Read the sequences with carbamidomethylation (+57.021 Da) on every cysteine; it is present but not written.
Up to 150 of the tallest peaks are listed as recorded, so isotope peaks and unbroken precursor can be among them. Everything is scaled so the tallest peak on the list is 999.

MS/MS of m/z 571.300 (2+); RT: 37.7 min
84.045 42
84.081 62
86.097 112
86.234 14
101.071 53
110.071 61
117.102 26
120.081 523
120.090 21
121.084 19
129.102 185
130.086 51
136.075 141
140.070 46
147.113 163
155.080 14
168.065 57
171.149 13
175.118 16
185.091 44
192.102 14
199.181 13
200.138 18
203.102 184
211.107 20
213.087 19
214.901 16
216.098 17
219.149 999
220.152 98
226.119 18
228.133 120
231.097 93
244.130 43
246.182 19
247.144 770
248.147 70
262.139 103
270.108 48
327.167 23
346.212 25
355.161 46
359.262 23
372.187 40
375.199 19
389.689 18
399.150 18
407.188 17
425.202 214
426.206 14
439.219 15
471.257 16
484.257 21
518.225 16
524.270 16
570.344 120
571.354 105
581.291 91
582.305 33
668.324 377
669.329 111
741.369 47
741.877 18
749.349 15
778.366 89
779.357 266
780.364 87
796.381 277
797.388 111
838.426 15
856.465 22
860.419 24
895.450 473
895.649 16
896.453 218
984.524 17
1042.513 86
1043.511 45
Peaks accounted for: y1 +K (147.113); y2 +D (262.139); y3 +Y (425.202); y4 +V (524.270); y5 +G (581.291); y6 +S (668.324); y7 +Q (796.381); y8 +V (895.450); y9 +F (1042.513); b2 +VF (247.144); b3 +V (346.212); y1-H2O (129.102); y1-NH3 (130.086); y2-H2O (244.130); y3-H2O (407.188); y7-H2O (778.366); y7-NH3 (779.357); y7-H2O^2 (389.689); y8-H2O^2 (439.219); a2 (219.149); internal VQ-CO (200.138); internal QS (216.098); internal VQ (228.133); internal VQSG (372.187); internal FVQ (375.199); immonium Q-NH3 (84.045); immonium K-NH3 (84.081); immonium Q (101.071); immonium F (120.081); immonium Y (136.075); immonium F+i (121.084); a2+i (220.152); b2+i (248.147); y3+i (426.206); y6+i (669.329); y7-NH3+i (780.364); y7+i (797.388); y8+i (896.453); y9+i (1043.511)
Candidate sequences:
#1 VFVQSGVYDK 0.99
PTMs: none
Molecular formula: C53H80N12O16
Theoretical neutral mass: 1140.5815 Da
Intensity explained: 81%
Bonds covered: 9 of 9
Protein: Aldehyde dehydrogenase domain-containing protein (100119724, A0A7M7QAD0)
Precursor neutral mass: 1140.585 Da

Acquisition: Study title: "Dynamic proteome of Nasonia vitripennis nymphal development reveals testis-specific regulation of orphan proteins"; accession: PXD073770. The sample derives from Nasonia vitripennis. Enzyme: trypsin. Mass spectrometer: Q Exactive HF.